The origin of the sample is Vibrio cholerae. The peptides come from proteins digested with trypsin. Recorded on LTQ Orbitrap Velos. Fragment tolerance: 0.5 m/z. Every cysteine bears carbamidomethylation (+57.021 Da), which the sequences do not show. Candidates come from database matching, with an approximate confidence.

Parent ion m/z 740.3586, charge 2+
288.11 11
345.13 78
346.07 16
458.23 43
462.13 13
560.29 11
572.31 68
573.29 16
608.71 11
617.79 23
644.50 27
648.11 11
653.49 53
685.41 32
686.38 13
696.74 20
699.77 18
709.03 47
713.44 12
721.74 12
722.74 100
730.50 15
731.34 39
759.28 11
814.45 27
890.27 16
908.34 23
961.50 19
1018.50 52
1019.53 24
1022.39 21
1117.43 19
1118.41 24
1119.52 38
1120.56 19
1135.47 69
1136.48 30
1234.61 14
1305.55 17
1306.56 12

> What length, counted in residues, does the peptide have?
The peptide is 14 residues long.

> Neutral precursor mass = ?
With 1.00728 as the proton mass, (m/z − 1.00728) × 2 = 1478.703 Da.

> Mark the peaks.
y2 +IR at 288.11 | y3 +G at 345.13 | y4 +I at 458.23 | y5 +N at 572.31 | y6 +L at 685.41 | y7 +E at 814.45 | y8 +M(+15.99) at 961.50 | y9 +G at 1018.50 | y10 +T at 1119.52 | y10 2+ at 560.29 | y11 +D at 1234.61 | y11 2+ at 617.79 | y12 2+ +A at 653.49 | y13 2+ +S at 696.74 | b5 at 462.13 | b9 at 908.34 | b10 +N at 1022.39 | b11 +I at 1135.47 | b7-H2O at 648.11 | b9-H2O at 890.27 | b11-H2O at 1117.43 | b11-NH3 at 1118.41 | b13 or y12 at 1305.55 | parent-H2O 2+ at 731.34 | y5 isotope at 573.29 | y6 isotope at 686.38 | y9 isotope at 1019.53 | y10 isotope at 1120.56 | b11 isotope at 1136.48

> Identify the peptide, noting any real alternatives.
1. SSADTGM(+15.99)ELNIGIR, probability 0.99

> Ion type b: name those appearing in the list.
b5, b9, b10 and b11.